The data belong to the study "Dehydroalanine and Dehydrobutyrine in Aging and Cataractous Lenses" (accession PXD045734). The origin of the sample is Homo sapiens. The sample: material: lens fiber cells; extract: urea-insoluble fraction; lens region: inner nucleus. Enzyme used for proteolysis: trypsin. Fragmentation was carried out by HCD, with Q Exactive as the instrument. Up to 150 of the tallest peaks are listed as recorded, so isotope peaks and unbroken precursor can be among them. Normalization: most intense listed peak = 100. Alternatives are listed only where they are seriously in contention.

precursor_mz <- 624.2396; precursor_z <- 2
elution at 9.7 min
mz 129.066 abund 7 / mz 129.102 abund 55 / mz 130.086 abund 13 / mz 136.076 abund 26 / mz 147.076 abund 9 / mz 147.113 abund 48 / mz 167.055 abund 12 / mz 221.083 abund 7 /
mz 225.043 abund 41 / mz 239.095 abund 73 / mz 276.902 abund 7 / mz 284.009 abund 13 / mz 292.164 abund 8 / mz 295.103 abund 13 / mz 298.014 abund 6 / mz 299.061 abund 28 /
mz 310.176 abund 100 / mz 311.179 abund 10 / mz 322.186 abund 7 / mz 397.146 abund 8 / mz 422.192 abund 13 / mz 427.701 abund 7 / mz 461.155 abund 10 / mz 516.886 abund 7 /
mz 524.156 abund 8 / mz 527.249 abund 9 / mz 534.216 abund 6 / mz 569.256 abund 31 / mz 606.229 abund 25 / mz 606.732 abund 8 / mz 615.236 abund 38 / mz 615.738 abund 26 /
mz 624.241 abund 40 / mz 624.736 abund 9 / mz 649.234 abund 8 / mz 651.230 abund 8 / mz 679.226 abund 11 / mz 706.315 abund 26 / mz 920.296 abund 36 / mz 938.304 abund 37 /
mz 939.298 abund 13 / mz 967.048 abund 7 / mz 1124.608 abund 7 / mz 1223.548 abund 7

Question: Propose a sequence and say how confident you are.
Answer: EC[Carbamidomethyl]DHHSGDYK - 99%

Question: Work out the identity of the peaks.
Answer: 147.113: y1 +K, 310.176: y2 +Y, 569.256: y5 +SGD, 706.315: y6 +H, 422.192: y7 2+ +H, 679.226: b5, 938.304: b8 +SGD, 129.102: y1-H2O, 130.086: y1-NH3, 292.164: y2-H2O, 524.156: b4-H2O, 920.296: b8-H2O, 651.230: a5, 615.236: precursor-H2O 2+, 624.241: precursor 2+, 397.146: internal-HSGD, 136.076: imm. Y, 311.179: y2 isotope, 615.738: precursor-H2O 2+ isotope